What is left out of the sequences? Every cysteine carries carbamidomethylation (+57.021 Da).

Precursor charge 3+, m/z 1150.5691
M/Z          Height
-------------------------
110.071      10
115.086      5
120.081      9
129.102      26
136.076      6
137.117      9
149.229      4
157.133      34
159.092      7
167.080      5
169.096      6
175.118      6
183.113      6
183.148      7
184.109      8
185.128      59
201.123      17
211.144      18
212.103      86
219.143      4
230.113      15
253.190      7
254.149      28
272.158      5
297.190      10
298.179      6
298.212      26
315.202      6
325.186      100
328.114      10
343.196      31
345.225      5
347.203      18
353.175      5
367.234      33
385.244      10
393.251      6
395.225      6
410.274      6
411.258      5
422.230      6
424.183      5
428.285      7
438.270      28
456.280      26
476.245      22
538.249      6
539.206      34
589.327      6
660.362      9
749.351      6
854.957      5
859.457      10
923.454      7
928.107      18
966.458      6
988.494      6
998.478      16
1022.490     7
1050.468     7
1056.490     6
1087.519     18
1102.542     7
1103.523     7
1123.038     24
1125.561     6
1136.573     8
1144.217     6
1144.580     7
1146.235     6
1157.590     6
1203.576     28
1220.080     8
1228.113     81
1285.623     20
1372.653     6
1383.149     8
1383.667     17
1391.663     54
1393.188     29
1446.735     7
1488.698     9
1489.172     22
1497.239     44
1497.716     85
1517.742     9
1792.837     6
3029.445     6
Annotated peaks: 175.118 (y1+ +R), 347.203 (y3+ +TA), 476.245 (y4+ +E), 589.327 (y5+ +I), 660.362 (y6+ +A), 859.457 (y8+ +AQ), 988.494 (y9+ +E), 1102.542 (y10+ +N), 1203.576 (y11+ +T), 1517.742 (y13+ +WK), 923.454 (y16++ +AEQ), 1087.519 (y19++ +NDV), 1123.038 (y20++ +A), 1228.113 (y22++ +PL), 1285.623 (y23++ +D), 1391.663 (y25++ +PD), 185.128 (b2+ +AL), 298.212 (b3+ +L), 385.244 (b4+ +S), 456.280 (b5+ +A), 230.113 (y4-NH3++), 1383.149 (y25-NH3++), 1488.698 (y27-NH3++), 367.234 (b4-H2O+), 438.270 (b5-H2O+), 1372.653 (b14-NH3+), 157.133 (a2+), 428.285 (a5+), 1144.217 (p-H2O+++), 169.096 (AP internal), 183.113 (LS-H2O internal), 183.148 (PL-CO internal), 184.109 (PN-CO internal), 201.123 (LS internal), 211.144 (PL internal), 212.103 (PN internal), 254.149 (LSA-H2O internal), 272.158 (LSA internal), 328.114 (PDD internal), 424.183 (PNPD internal), 538.249 (PDDPL internal), 539.206 (PNPDD internal), 159.092 (W immonium)
Peptide: ALLSAPNPDDPLANDVAEQWKTNEAQAIETAR selected as M+1 (prob. 50%); or ALLSAPN(deam)PDDPLANDVAEQWKTNEAQAIETAR (prob. 40%)
A deamidated peptide is hard to tell from a heavier isotope of the unmodified one.
Neutral mass: 3448.685 Da (M+1 peak)

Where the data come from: organism=Homo sapiens. Experimental condition: material: cell lysate; method: SILAC, Q Exactive; silac pair: MCF-10A vs MCF-7. Spectra were acquired by HCD fragmentation.